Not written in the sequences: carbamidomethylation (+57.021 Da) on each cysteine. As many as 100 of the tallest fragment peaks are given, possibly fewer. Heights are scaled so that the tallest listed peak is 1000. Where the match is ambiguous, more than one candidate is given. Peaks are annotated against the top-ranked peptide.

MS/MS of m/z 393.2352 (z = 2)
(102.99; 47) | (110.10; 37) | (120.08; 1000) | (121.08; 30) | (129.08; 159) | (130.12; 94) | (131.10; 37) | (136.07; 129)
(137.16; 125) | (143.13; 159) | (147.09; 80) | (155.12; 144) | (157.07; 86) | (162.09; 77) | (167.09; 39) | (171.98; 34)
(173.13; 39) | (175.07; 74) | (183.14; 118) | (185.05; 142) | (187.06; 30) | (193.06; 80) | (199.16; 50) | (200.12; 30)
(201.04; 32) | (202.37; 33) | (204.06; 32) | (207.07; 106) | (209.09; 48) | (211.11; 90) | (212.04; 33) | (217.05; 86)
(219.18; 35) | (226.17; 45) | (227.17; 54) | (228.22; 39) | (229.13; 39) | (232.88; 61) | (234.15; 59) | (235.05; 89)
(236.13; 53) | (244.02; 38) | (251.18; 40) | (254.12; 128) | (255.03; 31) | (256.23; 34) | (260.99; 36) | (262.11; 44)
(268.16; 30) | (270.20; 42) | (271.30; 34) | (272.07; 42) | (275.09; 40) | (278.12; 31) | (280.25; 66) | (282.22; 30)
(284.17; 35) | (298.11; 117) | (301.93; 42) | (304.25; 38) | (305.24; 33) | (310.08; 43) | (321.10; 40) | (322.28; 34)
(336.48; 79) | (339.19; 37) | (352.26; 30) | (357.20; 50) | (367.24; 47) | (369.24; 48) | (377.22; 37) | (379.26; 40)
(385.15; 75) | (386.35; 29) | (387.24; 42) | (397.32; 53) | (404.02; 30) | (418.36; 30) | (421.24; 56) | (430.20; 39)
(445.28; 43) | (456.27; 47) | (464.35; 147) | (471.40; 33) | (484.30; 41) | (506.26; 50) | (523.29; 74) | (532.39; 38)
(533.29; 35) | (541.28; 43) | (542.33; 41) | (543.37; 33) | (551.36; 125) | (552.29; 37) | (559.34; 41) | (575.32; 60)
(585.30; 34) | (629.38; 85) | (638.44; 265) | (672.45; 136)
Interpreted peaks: {"155.12": "y1 +K[Label:13C(6)15N(2)]", "254.12": "y2 +V", "367.24": "y3 +I", "464.35": "y4 +P", "551.36": "y5 +S", "638.44": "y6 +S", "235.05": "b2 +FS", "217.05": "b2-H2O", "207.07": "a2", "552.29": "y5+i"}
Candidates, best first:
1) FSSPIVK[Label:13C(6)15N(2)]: 99%
Molecular formula: C31[13C]6H60N6[15N]2O10
Share of listed intensity explained: 17%
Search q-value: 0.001
Measured neutral mass: 784.456 Da
Order not fixed by the main ion series: none

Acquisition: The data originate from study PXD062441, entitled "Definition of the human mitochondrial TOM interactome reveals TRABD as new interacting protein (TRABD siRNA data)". Organism(s): Homo sapiens. Recorded for this sample: strain: HEK293 Flp-In T-REx; material: whole cell lysate; medium: SILAC DMEM high glucose with 10% dialyzed FBS; time: 72 h after siRNA transfection; silac mix: TRABD siRNA versus non-targeting siRNA. The proteins underwent trypsin digestion. Acquired on Orbitrap Ascend with HCD. Fragment masses are of low resolution, good to about 0.5 m/z.